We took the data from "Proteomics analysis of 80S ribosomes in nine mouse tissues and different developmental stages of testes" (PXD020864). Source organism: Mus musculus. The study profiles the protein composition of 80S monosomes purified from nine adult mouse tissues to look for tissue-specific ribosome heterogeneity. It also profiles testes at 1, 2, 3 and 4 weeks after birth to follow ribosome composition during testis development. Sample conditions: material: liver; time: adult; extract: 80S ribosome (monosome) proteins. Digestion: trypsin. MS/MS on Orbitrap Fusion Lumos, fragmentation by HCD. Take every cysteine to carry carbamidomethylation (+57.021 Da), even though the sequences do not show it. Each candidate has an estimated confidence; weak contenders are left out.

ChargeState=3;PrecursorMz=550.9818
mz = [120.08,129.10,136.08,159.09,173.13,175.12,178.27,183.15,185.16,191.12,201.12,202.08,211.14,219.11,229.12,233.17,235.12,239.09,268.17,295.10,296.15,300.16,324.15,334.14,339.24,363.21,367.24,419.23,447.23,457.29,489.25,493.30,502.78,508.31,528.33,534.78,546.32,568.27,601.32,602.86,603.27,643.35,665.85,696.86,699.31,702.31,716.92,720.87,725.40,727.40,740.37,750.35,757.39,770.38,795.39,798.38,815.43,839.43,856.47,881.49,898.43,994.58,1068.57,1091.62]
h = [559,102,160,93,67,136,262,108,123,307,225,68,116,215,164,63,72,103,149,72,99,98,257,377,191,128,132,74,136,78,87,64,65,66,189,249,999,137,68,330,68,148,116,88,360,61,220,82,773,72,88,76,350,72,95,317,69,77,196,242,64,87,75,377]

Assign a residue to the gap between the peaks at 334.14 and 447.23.
The peaks are 113.09 apart, matching leucine or isoleucine (L/I) with residue mass 113.08.

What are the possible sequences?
{"FADILPLGVPHKTSR": "99%"}

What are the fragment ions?
y1 = 175.12; y6 = 725.40; y8 = 881.49; y9 = 994.58; y10 = 1091.62; y10^2 = 546.32; y11^2 = 602.86; y13^2 = 716.92; b2 = 219.11; b3 = 334.14; b4 = 447.23; a2 = 191.12; a4 = 419.23; internal LP-CO = 183.15; internal DI-CO = 201.12; internal LP = 211.14; internal DI = 229.12; internal PH = 235.12; internal PLG = 268.17; internal ADI = 300.16; internal PLGV = 367.24; immonium F = 120.08
Further peaks fit a co-eluting peptide: HWPFMVVNDAGRPK (3+), giving b2 = 324.15; y4 = 457.29; y5 = 528.33; b4 = 568.27; y6 = 643.35; b5 = 699.31; y7 = 757.39; b6 = 798.38; y8 = 856.47